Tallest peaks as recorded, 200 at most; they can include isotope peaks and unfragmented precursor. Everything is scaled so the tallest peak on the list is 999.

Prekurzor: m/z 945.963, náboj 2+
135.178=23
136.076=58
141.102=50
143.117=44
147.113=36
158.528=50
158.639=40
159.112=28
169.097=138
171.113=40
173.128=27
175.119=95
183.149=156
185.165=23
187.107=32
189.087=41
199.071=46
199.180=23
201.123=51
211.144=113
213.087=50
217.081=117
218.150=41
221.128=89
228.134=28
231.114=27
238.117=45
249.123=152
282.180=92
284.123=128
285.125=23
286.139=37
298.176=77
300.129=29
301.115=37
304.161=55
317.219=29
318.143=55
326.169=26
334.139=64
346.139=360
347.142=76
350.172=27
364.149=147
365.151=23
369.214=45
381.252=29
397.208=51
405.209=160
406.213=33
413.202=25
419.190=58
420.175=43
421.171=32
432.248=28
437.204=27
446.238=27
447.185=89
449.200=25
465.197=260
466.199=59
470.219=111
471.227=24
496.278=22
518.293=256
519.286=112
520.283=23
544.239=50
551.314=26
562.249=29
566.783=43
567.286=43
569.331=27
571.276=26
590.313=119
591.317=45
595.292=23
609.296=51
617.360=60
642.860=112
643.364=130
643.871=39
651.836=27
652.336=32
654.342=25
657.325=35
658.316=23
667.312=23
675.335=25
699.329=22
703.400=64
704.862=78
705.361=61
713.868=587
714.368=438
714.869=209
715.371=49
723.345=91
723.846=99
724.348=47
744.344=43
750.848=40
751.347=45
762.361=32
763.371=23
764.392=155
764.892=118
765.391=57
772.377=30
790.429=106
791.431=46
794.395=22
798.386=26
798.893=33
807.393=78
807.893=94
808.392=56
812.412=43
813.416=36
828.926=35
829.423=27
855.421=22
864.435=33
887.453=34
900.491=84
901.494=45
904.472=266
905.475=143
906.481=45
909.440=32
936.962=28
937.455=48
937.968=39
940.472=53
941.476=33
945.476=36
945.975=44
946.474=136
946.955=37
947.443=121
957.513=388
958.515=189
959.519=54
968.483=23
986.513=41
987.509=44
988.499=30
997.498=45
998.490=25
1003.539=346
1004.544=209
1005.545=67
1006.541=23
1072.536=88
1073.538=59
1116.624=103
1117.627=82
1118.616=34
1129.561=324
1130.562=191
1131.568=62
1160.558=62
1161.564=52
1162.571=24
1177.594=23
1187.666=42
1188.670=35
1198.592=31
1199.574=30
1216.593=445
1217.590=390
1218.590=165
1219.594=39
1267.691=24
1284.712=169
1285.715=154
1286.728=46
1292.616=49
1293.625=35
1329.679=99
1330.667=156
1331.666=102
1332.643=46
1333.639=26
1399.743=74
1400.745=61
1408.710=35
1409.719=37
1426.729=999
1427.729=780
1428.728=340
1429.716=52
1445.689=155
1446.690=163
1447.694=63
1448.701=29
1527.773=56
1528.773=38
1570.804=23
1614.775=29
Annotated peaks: 175.119 y1 +R, 304.161 y2 +E, 405.209 y3 +T, 518.293 y4 +L, 617.360 y5 +V, 900.491 y7 +PW, 957.513 y8 +G, 1072.536 y9 +D, 1129.561 y10 +G, 1216.593 y11 +S, 1329.679 y12 +L, 1426.729 y13 +P, 713.868 y13^2+, 1527.773 y14 +T, 764.392 y14^2+, 217.081 b2 +DT, 364.149 b3 +F, 465.197 b4 +T, 562.249 b5 +P, 675.335 b6 +L, 762.361 b7 +S, 1198.592 y11-H2O, 1199.574 y11-NH3, 1408.710 y13-H2O, 704.862 y13-H2O^2+, 828.926 y15-H2O^2+, 199.071 b2-H2O, 346.139 b3-H2O, 447.185 b4-H2O, 544.239 b5-H2O, 657.325 b6-H2O, 189.087 a2, 437.204 a4, 936.962 p-H2O^2+, 937.455 p-NH3^2+, 173.128 int LS-CO, 183.149 int PL-CO, 201.123 int LS, 211.144 int PL, 221.128 int TF-CO, 231.114 int TF-H2O, 249.123 int TF, 298.176 int PLS, 350.172 int TFT, 347.142 b3-H2O isotope, 365.151 b3 isotope, 406.213 y3 isotope, 466.199 b4 isotope, 705.361 y13-H2O^2+ isotope, 714.368 y13^2+ isotope, 714.869 y13^2+ 2nd isotope, 715.371 y13^2+ 3rd isotope, 763.371 b7 isotope, 764.892 y14^2+ isotope, 765.391 y14^2+ 2nd isotope, 829.423 y15-H2O^2+ isotope, 901.494 y7 isotope, 958.515 y8 isotope, 959.519 y8 2nd isotope, 1073.538 y9 isotope, 1130.562 y10 isotope, 1131.568 y10 2nd isotope, 1217.590 y11 isotope, 1218.590 y11 2nd isotope, 1219.594 y11 3rd isotope, 1409.719 y13-H2O isotope, 1427.729 y13 isotope, 1428.728 y13 2nd isotope, 1528.773 y14 isotope
Putative IDs:
  DTFTPLSGDGPWVLTER (prob. 0.99)
PTMs: none; Intensity explained: 56%; Observed mass: 1889.911 Da; Order not fixed by the main ion series: D1-T2, P11-W12

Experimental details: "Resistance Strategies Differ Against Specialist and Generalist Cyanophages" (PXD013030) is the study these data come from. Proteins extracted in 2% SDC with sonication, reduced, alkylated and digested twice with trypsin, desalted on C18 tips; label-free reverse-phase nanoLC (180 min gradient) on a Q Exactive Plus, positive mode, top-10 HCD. Sample details: organism: Synechococcus; treatment: uninfected. The protease here was trypsin. Fragmentation: HCD.